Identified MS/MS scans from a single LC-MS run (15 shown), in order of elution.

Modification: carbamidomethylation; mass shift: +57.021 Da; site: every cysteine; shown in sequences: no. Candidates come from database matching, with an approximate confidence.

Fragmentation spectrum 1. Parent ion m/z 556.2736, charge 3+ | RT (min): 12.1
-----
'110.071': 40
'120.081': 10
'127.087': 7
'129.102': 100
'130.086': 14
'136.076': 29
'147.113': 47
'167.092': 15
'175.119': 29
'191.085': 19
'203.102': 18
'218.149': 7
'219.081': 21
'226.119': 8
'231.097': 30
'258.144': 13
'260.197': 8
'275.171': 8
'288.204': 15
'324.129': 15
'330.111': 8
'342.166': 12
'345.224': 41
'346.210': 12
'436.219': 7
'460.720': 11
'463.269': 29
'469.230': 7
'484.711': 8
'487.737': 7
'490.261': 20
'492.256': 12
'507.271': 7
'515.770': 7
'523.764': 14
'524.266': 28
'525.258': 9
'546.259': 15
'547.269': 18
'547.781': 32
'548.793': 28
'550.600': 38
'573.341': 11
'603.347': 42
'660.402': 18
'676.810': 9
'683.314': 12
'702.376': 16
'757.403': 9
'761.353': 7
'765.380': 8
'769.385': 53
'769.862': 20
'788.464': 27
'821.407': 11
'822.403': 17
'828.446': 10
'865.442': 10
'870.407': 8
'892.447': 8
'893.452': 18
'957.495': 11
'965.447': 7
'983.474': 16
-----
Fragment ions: y1-H2O = 129.10, y1-NH3 = 130.09, immonium Y = 136.08, y1 = 147.11, y2-NH3 = 258.14, y2 = 275.17, y3 = 346.21, y9-H2O²⁺ = 546.26, precursor-NH3³⁺ = 550.60, y5 = 573.34, y11²⁺ = 676.81, y6 = 702.38, y12-NH3²⁺ = 761.35, y12²⁺ = 769.86, y7 = 865.44, b7 = 965.45
Proposed sequence: KWDKDEYENLAQK (0.99)
Formula: C74H111N19O25

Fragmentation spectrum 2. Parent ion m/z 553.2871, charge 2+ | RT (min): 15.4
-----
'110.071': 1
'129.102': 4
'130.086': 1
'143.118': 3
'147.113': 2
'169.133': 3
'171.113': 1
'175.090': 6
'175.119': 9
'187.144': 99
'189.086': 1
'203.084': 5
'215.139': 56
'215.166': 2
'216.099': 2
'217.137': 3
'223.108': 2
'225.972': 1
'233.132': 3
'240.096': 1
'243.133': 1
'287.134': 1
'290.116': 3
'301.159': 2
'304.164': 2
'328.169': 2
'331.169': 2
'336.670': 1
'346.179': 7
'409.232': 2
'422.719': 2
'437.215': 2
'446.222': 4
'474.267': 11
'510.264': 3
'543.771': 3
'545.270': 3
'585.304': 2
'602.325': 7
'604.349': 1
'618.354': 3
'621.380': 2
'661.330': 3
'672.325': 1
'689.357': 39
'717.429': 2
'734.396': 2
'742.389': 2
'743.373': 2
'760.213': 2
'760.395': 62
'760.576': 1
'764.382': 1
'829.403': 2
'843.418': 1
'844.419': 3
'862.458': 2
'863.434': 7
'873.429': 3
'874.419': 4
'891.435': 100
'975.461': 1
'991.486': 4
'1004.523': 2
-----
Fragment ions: internal-GI-CO = 143.12, internal-GI = 171.11, internal-MA-CO = 175.09, y1 = 175.12, a2 = 187.14, internal-MA = 203.08, b2 = 215.14, internal-SQ = 216.10, internal-IE = 243.13, y2-NH3 = 287.13, internal-MAS = 290.12, y2 = 304.16, b3-H2O = 328.17, y6-NH3²⁺ = 336.67, b3 = 346.18, y8-H2O²⁺ = 437.22, y8²⁺ = 446.22, y4 = 474.27, y5-NH3 = 585.30, y5 = 602.33, y6-NH3 = 672.33, y6 = 689.36, y7-H2O = 742.39, y7-NH3 = 743.37, y7 = 760.40, y8-H2O = 873.43, y8 = 891.44, y9 = 1004.52
Proposed sequence: TLMASQGIER (0.99)
Formula: C45H80N14O16S

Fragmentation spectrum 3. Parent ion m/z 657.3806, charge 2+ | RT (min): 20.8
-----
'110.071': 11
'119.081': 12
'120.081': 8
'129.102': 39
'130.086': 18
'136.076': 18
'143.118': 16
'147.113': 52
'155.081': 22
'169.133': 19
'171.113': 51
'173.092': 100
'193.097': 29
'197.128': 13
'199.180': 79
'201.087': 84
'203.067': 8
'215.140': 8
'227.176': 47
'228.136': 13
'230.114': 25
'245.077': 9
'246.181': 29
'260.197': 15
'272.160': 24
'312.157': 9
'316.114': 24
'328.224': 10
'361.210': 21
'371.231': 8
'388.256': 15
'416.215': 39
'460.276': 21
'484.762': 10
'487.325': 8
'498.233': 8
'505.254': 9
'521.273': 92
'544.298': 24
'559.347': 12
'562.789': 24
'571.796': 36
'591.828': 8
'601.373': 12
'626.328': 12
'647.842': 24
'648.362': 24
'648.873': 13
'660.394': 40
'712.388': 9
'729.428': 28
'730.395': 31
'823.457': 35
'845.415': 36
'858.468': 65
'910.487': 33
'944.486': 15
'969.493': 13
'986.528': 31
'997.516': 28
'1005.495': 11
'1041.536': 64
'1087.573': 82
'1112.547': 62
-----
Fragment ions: y1-H2O = 129.10, y1-NH3 = 130.09, y1 = 147.11, a2 = 199.18, b2 = 227.18, y2 = 260.20, b3 = 328.22, y3-NH3 = 371.23, y3 = 388.26, y8-H2O²⁺ = 484.76, y4 = 487.33, y10-H2O²⁺ = 591.83, y5 = 601.37, y6 = 729.43, y7 = 858.47, y8-NH3 = 969.49, y8 = 986.53, y9 = 1087.57
Proposed sequence: LLTQEQNVQIK (0.90)
Formula: C57H100N16O19
Looks chimeric with: VATPVDWKPGDK, charge 2, m/z 656.85; its peaks: b2 = 171.11, b3 = 272.16, y4 = 416.22, y7 = 845.42, y8 = 944.49, y9 = 1041.54

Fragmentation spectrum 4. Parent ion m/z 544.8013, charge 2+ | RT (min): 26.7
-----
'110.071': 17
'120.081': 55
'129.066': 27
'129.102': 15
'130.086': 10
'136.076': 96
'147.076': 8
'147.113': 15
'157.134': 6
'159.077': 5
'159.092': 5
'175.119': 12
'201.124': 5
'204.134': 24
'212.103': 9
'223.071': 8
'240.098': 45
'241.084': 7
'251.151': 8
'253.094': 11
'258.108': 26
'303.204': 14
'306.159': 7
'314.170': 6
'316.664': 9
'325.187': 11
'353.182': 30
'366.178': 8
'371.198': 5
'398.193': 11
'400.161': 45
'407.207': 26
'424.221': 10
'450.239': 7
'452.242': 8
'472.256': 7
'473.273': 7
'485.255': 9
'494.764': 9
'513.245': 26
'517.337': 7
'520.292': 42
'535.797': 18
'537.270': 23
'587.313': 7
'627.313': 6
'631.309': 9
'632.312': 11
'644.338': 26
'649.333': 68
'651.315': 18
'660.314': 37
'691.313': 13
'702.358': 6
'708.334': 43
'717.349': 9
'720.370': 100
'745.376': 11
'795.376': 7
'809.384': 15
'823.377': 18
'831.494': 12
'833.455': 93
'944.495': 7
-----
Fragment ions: y1-H2O = 129.10, y1-NH3 = 130.09, y1 = 147.11, b2-H2O = 240.10, b2-NH3 = 241.08, b2 = 258.11, y10-NH3²⁺ = 472.26, y5 = 517.34, precursor-H2O²⁺ = 535.80, y9 = 831.49
Proposed sequence: QESGGLGISIK (0.90)
Formula: C46H81N13O17
Protein's organism: Scophthalmus maximus
Looks chimeric with: FDHIFYTGNSM(+15.99)VGK, charge 3, m/z 544.59; its peaks: y2 = 204.13, y3 = 303.20, b3 = 400.16, y4 = 450.24, b4 = 513.25, y5 = 537.27, y6 = 651.32, b5 = 660.31, y7 = 708.33, y8 = 809.38, b6 = 823.38

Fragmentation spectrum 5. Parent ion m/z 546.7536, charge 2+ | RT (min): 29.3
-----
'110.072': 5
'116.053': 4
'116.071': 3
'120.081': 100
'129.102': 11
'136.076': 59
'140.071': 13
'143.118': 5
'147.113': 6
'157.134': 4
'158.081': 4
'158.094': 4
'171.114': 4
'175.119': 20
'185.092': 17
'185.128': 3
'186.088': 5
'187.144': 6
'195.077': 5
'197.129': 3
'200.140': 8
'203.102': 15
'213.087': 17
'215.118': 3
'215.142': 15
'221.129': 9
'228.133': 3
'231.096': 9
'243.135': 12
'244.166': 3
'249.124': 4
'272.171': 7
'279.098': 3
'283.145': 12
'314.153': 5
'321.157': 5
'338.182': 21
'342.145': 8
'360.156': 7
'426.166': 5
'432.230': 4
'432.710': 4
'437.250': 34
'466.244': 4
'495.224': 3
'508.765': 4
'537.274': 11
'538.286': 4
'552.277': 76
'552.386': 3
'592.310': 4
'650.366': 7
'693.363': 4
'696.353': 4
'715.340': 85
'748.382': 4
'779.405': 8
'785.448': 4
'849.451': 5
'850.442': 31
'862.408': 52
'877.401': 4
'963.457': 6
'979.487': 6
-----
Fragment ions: immonium F = 120.08, immonium Y = 136.08, y1-NH3 = 158.09, y1 = 175.12, a2 = 203.10, b2-H2O = 213.09, internal-TF-CO = 221.13, b2 = 231.10, internal-TF = 249.12, internal-YD = 279.10, y2-NH3 = 321.16, y2 = 338.18, b3-H2O = 360.16, internal-FYD = 426.17, y3 = 437.25, y4 = 552.28, y5 = 715.34, y6 = 862.41, y7 = 963.46
Proposed sequence: ETFYDVYR (0.99)
Formula: C51H69N11O16

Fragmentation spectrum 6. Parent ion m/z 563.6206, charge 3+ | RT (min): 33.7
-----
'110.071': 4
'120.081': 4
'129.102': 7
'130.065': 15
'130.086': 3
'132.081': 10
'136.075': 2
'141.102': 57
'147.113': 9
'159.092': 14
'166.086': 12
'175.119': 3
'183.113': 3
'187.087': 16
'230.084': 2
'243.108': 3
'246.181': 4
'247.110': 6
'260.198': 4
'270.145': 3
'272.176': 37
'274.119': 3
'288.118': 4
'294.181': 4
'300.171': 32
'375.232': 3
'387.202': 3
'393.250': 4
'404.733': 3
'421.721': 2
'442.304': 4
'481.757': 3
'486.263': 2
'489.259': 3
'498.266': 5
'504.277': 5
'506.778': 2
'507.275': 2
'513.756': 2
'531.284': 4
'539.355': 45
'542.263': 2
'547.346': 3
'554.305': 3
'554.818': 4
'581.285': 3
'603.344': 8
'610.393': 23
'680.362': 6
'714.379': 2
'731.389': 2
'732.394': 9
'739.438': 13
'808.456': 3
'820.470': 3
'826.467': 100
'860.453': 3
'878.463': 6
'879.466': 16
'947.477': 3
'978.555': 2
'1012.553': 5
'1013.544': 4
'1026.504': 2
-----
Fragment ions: y1 = 175.12, b2 = 243.11, y3 = 375.23, y7-H2O²⁺ = 421.72, y4-H2O = 486.26, y4 = 504.28, b5 = 542.26, y5 = 603.34, y6-H2O = 714.38, y6 = 732.39, y7 = 860.45, y8 = 947.48
Proposed sequence: NQEVASLSQEVETVR (0.90)
Formula: C69H117N21O28
Looks chimeric with: LWSEAPPVVK, charge 2, m/z 563.32; its peaks: y1 = 147.11, y2 = 246.18, b2 = 300.17, b3 = 387.20, y4 = 442.30, y5 = 539.36, y6 = 610.39, y7 = 739.44, y8 = 826.47

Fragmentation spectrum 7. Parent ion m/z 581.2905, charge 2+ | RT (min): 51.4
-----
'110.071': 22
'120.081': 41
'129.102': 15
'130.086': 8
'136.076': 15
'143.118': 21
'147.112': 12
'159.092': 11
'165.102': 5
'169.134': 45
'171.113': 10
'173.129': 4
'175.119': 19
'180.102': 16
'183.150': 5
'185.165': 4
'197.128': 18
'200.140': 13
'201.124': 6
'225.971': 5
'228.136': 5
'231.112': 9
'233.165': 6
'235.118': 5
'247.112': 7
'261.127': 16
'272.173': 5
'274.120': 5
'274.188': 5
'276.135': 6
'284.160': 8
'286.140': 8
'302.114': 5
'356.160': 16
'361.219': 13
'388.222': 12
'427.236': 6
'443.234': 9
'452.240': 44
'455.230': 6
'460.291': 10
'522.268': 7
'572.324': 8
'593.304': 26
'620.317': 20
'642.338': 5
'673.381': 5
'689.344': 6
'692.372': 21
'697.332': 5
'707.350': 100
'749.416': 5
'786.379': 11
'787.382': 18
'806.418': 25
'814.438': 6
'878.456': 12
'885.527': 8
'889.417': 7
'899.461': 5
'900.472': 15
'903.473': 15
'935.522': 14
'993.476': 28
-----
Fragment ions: immonium F = 120.08, y1 = 175.12, a2 = 231.11, y2 = 274.19, internal-PVS = 284.16, b3 = 356.16, y3 = 361.22, a4 = 427.24, y8-H2O²⁺ = 443.23, y8²⁺ = 452.24, b4 = 455.23, y4 = 460.29, y5 = 620.32, y6-H2O = 689.34, y6 = 707.35, y7 = 806.42, y8 = 903.47
Proposed sequence: (-17.03)-QFPVSCVSVR (0.99)
Formula: C51H80N14O15S

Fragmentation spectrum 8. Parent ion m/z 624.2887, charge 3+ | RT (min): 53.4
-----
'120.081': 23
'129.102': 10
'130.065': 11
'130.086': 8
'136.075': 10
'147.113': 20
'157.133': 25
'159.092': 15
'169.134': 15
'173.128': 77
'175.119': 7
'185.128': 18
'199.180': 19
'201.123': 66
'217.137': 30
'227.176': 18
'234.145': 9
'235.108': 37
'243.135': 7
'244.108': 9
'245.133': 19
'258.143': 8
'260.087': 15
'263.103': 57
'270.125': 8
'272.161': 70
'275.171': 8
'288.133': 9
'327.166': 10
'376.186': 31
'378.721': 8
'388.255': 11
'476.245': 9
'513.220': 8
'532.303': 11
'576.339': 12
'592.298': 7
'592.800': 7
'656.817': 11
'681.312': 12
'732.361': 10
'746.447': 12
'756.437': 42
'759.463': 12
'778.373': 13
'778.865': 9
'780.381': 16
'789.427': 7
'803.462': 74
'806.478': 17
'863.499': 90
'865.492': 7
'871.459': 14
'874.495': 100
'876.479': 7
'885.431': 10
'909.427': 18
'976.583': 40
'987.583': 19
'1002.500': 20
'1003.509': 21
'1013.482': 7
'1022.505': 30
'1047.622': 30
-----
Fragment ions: y1-H2O = 129.10, y1-NH3 = 130.09, y1 = 147.11, immonium W = 159.09, a2 = 288.13, y10²⁺ = 592.30, y10²⁺ iso1 = 592.80, y11²⁺ = 656.82, y13²⁺ = 778.37, y7 = 885.43, y8 = 1013.48
Proposed sequence: EWGWEAVQALEQHCK (0.90)
Formula: C83H119N23O25S
Looks chimeric with: SLALGGTFIIQK, charge 2, m/z 624.37; its peaks: b2 = 201.12, b3 = 272.16, y2 = 275.17, y3 = 388.26, y7 = 806.48, y8 = 863.50, y9 = 976.58, y10 = 1047.62

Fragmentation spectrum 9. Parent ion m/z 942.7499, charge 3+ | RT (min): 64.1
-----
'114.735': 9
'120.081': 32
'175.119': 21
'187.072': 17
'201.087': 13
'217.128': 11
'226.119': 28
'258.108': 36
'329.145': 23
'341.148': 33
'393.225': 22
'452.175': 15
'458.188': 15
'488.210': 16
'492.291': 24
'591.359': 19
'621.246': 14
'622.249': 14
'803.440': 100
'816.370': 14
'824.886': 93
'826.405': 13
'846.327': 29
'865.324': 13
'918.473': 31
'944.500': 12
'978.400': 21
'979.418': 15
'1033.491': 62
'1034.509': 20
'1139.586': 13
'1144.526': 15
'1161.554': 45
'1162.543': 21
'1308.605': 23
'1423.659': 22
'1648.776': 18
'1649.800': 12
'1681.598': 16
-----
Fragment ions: immonium F = 120.08, y1 = 175.12, b2 = 187.07, internal-AE = 201.09, internal-PQ = 226.12, b3 = 258.11, b4 = 329.15, internal-PQD = 341.15, y3 = 393.23, b5 = 458.19, internal-PQDF = 488.21, y4 = 492.29, y5 = 591.36, b6 = 621.25, y7 = 803.44, y14-NH3²⁺ = 816.37, y14²⁺ = 824.89, b8 = 865.32, y8 = 918.47, b9 = 978.40, y9 = 1033.49, y10-NH3 = 1144.53, y10 = 1161.55, y11 = 1308.61, y12 = 1423.66, y14 = 1648.78
Proposed sequence: DAAAEYDELAEPQDFQDDPDVVAFR (0.99)
Formula: C123H176N30O47

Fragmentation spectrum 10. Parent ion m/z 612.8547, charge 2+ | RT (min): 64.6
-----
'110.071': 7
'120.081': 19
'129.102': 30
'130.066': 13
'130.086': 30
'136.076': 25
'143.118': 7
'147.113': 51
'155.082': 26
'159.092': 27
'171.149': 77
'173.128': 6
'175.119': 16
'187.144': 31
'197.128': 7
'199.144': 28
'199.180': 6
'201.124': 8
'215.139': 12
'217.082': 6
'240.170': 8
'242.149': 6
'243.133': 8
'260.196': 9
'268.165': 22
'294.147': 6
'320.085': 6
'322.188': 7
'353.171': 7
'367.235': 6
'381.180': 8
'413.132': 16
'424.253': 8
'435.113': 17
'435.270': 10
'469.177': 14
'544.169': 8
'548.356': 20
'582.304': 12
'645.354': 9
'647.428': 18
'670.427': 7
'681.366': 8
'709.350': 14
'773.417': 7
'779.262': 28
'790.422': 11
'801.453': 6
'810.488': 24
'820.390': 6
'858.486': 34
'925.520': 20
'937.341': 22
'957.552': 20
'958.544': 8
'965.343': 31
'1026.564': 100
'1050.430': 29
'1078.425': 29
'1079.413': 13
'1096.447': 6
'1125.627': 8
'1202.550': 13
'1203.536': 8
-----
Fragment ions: immonium F = 120.08, immonium Y = 136.08, a2 = 171.15, y1 = 175.12, b2 = 199.14, y2 = 322.19, y3 = 435.27, y4 = 548.36, y5 = 647.43, y6 = 810.49, y7 = 925.52, y8 = 1026.56, y9 = 1125.63
Proposed sequence: VVTDYVLLFR (0.99)
Formula: C59H93N13O15
Protein's organism: Scophthalmus maximus

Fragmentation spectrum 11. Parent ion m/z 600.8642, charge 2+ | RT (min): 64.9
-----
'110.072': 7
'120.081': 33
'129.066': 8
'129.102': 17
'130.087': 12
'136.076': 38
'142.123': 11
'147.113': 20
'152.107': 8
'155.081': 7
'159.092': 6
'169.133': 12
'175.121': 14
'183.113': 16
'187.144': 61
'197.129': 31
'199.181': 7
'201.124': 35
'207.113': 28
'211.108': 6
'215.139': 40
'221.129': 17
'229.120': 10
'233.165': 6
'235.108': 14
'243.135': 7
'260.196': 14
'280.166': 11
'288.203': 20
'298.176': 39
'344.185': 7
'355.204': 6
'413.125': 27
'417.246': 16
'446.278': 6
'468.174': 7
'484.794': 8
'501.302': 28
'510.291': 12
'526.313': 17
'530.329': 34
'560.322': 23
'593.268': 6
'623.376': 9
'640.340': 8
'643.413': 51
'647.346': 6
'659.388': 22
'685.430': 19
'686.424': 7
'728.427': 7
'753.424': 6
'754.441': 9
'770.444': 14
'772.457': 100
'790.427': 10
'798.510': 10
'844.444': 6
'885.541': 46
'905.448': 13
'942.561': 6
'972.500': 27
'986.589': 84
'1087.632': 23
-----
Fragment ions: y1 = 175.12, a2 = 187.14, b2-H2O = 197.13, b2 = 215.14, internal-LE = 243.14, y2 = 288.20, b3-H2O = 298.18, y3 = 417.25, y8-H2O²⁺ = 484.79, y4 = 530.33, y5 = 643.41, y6-H2O = 754.44, y6 = 772.46, y7 = 885.54, y8 = 986.59, y9 = 1087.63
Proposed sequence: LTTLELLELR (0.99)
Formula: C54H97N13O17
Looks chimeric with: EVSDFLSYLK, charge 2, m/z 600.81; its peaks: y1 = 147.11, b2 = 229.12, y2 = 260.20, y4 = 510.29, y5 = 623.38, y6 = 770.44, y8 = 972.50

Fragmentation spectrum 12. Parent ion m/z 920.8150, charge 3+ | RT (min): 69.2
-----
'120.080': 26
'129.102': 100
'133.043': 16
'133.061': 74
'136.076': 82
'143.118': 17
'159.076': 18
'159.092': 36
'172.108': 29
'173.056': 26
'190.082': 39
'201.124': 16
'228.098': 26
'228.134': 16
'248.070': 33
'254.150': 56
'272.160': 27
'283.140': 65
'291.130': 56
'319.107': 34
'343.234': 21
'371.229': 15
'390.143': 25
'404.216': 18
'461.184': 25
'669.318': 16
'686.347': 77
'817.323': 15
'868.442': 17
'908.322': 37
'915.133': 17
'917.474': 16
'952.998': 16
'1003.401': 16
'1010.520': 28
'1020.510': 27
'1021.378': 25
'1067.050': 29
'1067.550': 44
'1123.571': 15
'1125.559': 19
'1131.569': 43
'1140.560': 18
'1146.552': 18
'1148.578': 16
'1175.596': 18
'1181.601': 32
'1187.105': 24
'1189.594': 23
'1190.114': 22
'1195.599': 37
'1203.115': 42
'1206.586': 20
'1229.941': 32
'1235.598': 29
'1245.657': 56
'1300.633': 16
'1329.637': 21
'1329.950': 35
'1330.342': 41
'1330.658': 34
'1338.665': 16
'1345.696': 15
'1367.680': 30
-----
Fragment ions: immonium F = 120.08, y1-H2O = 129.10, immonium Y = 136.08, immonium W = 159.09, b2 = 201.12, b3-H2O = 254.15, b3 = 272.16, a4 = 343.23, b4 = 371.23, precursor-NH3³⁺ = 915.13, y15²⁺ = 917.47, y16²⁺ = 953.00, y17²⁺ = 1010.52, y8 = 1020.51, y18²⁺ = 1067.05, y18²⁺ iso1 = 1067.55, b11-NH3 = 1123.57, y19²⁺ = 1131.57, y20²⁺ = 1195.60, y10 = 1245.66
Proposed sequence: LSAVQELDAVNFEVPKPEAVQWYK (0.90)
Formula: C128H194N30O38

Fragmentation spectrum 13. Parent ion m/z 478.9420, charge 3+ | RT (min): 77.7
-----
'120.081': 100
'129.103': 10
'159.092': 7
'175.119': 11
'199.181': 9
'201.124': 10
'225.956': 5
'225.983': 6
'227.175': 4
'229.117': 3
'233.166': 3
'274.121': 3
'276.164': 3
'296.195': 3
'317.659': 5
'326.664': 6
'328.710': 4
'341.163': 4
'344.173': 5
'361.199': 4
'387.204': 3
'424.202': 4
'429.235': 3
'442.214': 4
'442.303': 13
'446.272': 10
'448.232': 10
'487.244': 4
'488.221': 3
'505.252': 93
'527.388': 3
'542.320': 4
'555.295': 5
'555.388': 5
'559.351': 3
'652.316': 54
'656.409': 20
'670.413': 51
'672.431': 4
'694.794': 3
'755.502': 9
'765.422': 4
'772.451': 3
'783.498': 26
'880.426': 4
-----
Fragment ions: immonium F = 120.08, immonium W = 159.09, y1 = 175.12, internal-IL-CO = 199.18, internal-LS = 201.12, internal-IL = 227.18, internal-LD = 229.12, internal-SW = 274.12, y5-H2O²⁺ = 317.66, y5²⁺ = 326.66, y2-NH3 = 344.17, y2 = 361.20, internal-SILD = 429.24, b4 = 442.30, y3 = 448.23, y4-H2O = 487.24, y4-NH3 = 488.22, y4 = 505.25, b5 = 555.39, y5 = 652.32, b6 = 670.41, a7 = 755.50, b7 = 783.50, y7 = 880.43
Proposed sequence: KLSILDLFGSWR (0.99)
Formula: C68H107N17O17

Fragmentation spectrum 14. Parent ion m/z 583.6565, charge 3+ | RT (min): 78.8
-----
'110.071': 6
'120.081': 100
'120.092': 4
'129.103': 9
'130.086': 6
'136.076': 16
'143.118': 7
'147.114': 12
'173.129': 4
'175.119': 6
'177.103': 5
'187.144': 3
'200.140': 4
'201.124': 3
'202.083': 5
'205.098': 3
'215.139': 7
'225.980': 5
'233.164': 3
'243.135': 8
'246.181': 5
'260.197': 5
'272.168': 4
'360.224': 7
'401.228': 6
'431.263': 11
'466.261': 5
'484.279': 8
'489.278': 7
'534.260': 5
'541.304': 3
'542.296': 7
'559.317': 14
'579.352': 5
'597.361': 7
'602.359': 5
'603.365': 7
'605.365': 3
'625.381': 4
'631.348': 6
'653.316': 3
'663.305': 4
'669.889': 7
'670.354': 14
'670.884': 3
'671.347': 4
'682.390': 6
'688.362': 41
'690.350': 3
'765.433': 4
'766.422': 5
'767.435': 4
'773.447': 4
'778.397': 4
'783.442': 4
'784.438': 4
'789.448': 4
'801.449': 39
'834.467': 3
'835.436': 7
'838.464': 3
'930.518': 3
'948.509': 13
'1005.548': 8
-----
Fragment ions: immonium F = 120.08, y1-H2O = 129.10, y1-NH3 = 130.09, y1 = 147.11, internal-FG-CO = 177.10, internal-TL-CO = 187.14, internal-FG = 205.10, internal-TL = 215.14, internal-LE = 243.14, y2 = 246.18, y3 = 360.22, y7²⁺ = 401.23, y4 = 431.26, b5-H2O = 466.26, b5 = 484.28, y5-NH3 = 542.30, y5 = 559.32, b6-H2O = 579.35, b6 = 597.36, internal-PATTLF = 631.35, y6-H2O = 670.35, y6-NH3 = 671.35, y6 = 688.36, b8-H2O = 783.44, b8 = 801.45, b9-H2O = 930.52, b9 = 948.51, y9 = 1005.55
Proposed sequence: IPATTLFGFLEQANVK (0.99)
Formula: C82H129N19O23

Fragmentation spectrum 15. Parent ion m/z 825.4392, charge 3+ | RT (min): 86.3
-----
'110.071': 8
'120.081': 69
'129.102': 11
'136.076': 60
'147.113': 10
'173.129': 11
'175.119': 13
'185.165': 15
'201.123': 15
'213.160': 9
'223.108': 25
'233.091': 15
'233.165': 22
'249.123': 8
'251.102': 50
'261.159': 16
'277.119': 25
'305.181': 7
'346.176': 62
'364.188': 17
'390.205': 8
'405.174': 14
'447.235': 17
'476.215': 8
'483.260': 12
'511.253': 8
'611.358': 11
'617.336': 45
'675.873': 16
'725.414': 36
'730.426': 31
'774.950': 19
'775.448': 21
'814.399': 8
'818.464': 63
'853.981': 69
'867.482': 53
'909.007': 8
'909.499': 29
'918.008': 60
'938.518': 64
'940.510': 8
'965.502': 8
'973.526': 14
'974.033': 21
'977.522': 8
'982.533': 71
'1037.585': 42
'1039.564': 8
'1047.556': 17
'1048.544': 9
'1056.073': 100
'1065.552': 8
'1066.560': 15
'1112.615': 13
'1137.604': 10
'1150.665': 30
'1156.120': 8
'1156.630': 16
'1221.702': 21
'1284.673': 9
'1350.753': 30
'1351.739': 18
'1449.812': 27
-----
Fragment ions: immonium H = 110.07, immonium F = 120.08, immonium Y = 136.08, internal-SI-CO = 173.13, y1 = 175.12, internal-LV-CO = 185.17, internal-SI = 201.12, internal-LV = 213.16, a2 = 223.11, b2-H2O = 233.09, internal-IF-CO = 233.17, internal-FE-CO = 249.12, b2 = 251.10, internal-IF = 261.16, internal-FE = 277.12, b3-H2O = 346.18, b3 = 364.19, y3 = 390.21, internal-FEQ = 405.17, y4 = 447.24, internal-FEQA = 476.22, a4 = 483.26, b4 = 511.25, y12²⁺ = 611.36, y6 = 617.34, y13²⁺ = 675.87, y14²⁺ = 725.41, y7 = 730.43, y15²⁺ = 774.95, y15²⁺ iso1 = 775.45, y16²⁺ = 818.46, y17²⁺ = 853.98, y8 = 867.48, y18-H2O²⁺ = 909.01, y18-NH3²⁺ = 909.50, y18²⁺ = 918.01, y9 = 938.52, y19-H2O²⁺ = 973.53, y19-NH3²⁺ = 974.03, y19²⁺ = 982.53, y10 = 1037.59, y20-NH3²⁺ = 1047.56, y20²⁺ = 1056.07, y21²⁺ = 1112.62, y11 = 1150.67, y22²⁺ = 1156.12, y22²⁺ iso1 = 1156.63, y12 = 1221.70, y13 = 1350.75, y14 = 1449.81
Proposed sequence: YSIFEQASVVEALVAHLGLGSQR (0.99)
Formula: C111H176N30O34

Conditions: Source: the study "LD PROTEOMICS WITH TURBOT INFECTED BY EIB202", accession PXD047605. The sample derives from Scophthalmus maximus. Experimental condition: material: liver lipid droplets; time: 48 hours post-injection; treatment: PBS injection (control). Proteolysis: trypsin. The mass spectrometer used was Q Exactive HF, with HCD as the fragmentation method.